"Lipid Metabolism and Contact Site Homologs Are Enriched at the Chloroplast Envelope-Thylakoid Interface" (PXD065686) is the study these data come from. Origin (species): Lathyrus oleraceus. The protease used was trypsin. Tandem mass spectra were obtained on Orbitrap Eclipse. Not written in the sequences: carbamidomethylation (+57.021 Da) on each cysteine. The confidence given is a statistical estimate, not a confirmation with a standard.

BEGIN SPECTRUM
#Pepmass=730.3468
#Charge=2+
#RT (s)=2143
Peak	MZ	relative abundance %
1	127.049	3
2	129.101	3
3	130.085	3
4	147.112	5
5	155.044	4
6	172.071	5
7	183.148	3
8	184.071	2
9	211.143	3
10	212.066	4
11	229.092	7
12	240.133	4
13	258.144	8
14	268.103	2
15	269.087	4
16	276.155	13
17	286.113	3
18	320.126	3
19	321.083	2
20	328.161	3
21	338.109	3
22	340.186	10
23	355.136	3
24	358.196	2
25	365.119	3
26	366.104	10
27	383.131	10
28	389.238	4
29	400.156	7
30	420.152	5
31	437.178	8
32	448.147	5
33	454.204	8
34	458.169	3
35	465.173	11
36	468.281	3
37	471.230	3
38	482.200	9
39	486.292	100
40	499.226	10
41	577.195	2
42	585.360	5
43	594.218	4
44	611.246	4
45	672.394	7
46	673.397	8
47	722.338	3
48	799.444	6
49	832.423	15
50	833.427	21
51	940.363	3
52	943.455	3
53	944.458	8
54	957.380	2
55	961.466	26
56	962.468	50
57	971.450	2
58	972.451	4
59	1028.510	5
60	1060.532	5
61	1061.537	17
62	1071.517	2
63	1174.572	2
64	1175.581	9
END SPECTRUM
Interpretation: GNNNVECSVPLEK, 0.99
Modified residues: only the fixed ones
Formula: C59H98N18O23S
Matched intensity: 57%
Bond coverage: 11 of 12
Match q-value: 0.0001
Source protein: Magnesium transporter (KIW84_057140, A0A9D4X523)
Precursor neutral mass: 1458.679 Da
Labelled peaks: 486.292 [y(4)], 961.466 [y(8)], 832.423 [y(7)], 276.155 [y(2)], 340.186 [int PLE], 499.226 [b(5)], 383.131 [b(4)-NH3], 482.200 [b(5)-NH3], 258.144 [y(2)-H2O], 400.156 [b(4)], 229.092 [int NN], 672.394 [y(6)], 585.360 [y(5)], 172.071 [b(2)], 147.112 [y(1)], 1060.532 [y(9)], 389.238 [y(3)], 269.087 [b(3)-NH3], 611.246 [b(6)-NH3], 155.044 [b(2)-NH3], 130.085 [y(1)-NH3], 468.281 [y(4)-H2O], 943.455 [y(8)-H2O], 211.143 [int PL], 286.113 [b(3)], 129.101 [y(1)-H2O], 183.148 [int PL-CO], 328.161 [int NNV], 471.230 [a(5)], 957.380 [b(9)-NH3], 268.103 [b(3)-H2O], 1174.572 [y(10)]